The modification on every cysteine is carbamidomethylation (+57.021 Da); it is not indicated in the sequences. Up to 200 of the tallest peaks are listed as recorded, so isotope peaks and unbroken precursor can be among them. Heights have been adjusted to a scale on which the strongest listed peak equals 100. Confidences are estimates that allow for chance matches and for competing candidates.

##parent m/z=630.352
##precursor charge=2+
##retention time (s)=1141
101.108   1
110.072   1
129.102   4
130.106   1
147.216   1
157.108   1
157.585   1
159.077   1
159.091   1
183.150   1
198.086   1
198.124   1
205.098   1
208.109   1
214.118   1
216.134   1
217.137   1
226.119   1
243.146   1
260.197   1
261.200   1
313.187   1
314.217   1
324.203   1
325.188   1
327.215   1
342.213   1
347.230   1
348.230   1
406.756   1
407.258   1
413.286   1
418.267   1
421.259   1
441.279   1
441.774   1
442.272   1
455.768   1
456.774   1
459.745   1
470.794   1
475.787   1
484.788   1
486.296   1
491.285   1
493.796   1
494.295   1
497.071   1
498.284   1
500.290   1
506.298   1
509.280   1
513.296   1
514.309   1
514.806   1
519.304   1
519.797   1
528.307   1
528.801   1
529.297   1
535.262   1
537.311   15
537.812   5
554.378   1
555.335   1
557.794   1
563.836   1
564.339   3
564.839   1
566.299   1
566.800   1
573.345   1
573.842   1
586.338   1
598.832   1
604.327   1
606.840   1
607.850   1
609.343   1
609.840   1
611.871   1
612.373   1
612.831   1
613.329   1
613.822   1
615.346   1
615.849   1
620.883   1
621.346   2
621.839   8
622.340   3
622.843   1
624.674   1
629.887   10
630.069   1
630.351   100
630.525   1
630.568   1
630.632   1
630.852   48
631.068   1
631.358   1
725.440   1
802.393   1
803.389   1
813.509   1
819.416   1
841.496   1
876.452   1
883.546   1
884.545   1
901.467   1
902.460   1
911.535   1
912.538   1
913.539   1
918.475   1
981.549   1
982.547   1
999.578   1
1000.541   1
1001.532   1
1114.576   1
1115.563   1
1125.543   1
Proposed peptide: KNVVGARRSSW (0.99)
Monoisotopic mass: 1258.6895 Da; Bonds covered: 7 of 10; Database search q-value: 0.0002; Neutral mass: 1258.689 Da; Stretches of unproven order: G5-R7, R8-S9
Identified fragments: 630.351: p++, 621.839: p-NH3++, 622.340: p-NH3++ isotope, 621.346: p-H2O++, 802.393: y7-NH3, 1114.576: y10-NH3, 901.467: y8-NH3, 1000.541: y9-NH3, 441.279: b4, 566.299: y10++, 528.307: b10++, 342.213: b3, 519.797: b10-NH3++, 819.416: y7, 226.119: b2-NH3, 535.262: y4, 325.188: b3-NH3, 725.440: b7, 519.304: b10-H2O++, 475.787: b9-H2O++, 243.146: b2, 159.091: imm. W, 324.203: b3-H2O, 566.800: y10++ isotope, 484.788: b9++, 459.745: y8++, 622.843: p-NH3++ 2nd isotope, 101.108: a1, 918.475: y8, 413.286: a4, 557.794: y10-NH3++, 509.280: y9++, 205.098: y1, 313.187: int(NVV), 314.217: a3

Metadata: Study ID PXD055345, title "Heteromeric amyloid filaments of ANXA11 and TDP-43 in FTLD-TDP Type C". This sample is of Homo sapiens origin. Experimental condition: material: prefrontal cortex, sarkosyl-insoluble filament extract; clinical group: FTLD-TDP type C; extract: sarkosyl-insoluble, chymotrypsin digest; fraction: 4. For digestion, chymotrypsin was used. Fragmentation was carried out by HCD, with Q Exactive Plus as the instrument.